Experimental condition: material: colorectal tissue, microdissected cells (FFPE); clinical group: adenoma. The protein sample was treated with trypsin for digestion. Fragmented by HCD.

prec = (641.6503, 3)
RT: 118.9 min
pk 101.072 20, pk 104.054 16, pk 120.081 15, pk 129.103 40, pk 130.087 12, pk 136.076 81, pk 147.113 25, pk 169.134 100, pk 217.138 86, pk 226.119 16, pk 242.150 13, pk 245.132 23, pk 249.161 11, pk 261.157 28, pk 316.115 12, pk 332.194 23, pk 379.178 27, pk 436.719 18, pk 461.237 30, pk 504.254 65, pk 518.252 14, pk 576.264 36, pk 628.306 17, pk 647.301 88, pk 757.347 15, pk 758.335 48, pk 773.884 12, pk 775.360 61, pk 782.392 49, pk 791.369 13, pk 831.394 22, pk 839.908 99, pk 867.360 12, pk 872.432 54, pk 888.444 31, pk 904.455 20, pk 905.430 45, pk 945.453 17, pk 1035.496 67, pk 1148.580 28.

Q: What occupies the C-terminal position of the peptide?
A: Lysine, i.e. K.

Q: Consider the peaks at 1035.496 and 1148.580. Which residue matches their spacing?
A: The residue mass of leucine or isoleucine (L/I) is 113.084, which matches the gap of 113.084.

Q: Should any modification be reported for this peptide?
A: No, there is none to report.

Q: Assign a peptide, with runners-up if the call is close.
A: LMDLRNEYLQADEANK (confidence 0.99)

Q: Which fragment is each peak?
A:
- y1, 147.113
- y2, 261.157
- y3, 332.194
- y4, 461.237
- y5, 576.264
- y6, 647.301
- y7, 775.360
- y8, 888.444
- y13^2, 782.392
- y14^2, 839.908
- y15^2, 905.430
- b2, 245.132
- b7, 872.432
- b7^2, 436.719
- b8, 1035.496
- b8^2, 518.252
- b9, 1148.580
- y1-H2O, 129.103
- y1-NH3, 130.087
- y7-H2O, 757.347
- y7-NH3, 758.335
- y7-H2O^2, 379.178
- y13-NH3^2, 773.884
- y14-NH3^2, 831.394
- a2, 217.138
- LQ internal, 242.150
- ADE internal, 316.115
- immonium Q, 101.072
- immonium M, 104.054
- immonium Y, 136.076